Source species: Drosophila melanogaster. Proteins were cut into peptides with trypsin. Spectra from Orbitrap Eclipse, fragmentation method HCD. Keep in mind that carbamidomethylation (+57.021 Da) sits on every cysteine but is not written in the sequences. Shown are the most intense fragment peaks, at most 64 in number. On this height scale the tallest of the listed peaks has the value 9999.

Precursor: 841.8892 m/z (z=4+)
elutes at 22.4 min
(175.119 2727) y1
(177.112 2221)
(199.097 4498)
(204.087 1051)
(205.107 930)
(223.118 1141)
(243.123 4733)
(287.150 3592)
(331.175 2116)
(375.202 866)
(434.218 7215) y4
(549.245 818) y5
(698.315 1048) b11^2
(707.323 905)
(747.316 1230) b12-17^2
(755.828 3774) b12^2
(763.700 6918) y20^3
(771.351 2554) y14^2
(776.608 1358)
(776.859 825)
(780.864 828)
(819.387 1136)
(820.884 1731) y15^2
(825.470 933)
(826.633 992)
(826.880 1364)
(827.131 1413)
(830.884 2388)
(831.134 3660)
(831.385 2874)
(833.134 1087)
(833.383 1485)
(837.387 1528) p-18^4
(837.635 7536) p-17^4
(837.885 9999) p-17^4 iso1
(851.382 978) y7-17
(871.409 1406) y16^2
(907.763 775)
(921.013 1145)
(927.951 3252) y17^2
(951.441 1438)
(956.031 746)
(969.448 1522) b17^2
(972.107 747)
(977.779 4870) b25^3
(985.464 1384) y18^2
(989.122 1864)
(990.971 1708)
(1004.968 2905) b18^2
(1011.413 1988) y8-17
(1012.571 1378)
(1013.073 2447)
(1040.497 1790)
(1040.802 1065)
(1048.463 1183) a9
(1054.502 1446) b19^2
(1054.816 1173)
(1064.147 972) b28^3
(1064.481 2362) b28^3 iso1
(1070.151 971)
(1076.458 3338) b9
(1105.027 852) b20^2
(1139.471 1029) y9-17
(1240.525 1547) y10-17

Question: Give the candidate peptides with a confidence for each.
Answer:
* SGTHNMYREYRDLTVGGAVTQCYRDMGAR 0.99

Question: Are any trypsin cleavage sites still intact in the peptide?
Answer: No cut occurred after R8, R11 and R24, so the count is 3.

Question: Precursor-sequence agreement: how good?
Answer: Calculated m/z: 841.8897; error: -0.6 ppm.

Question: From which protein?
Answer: Large ribosomal subunit protein eL20 (RpL18A, P41093), residues 88 to 116.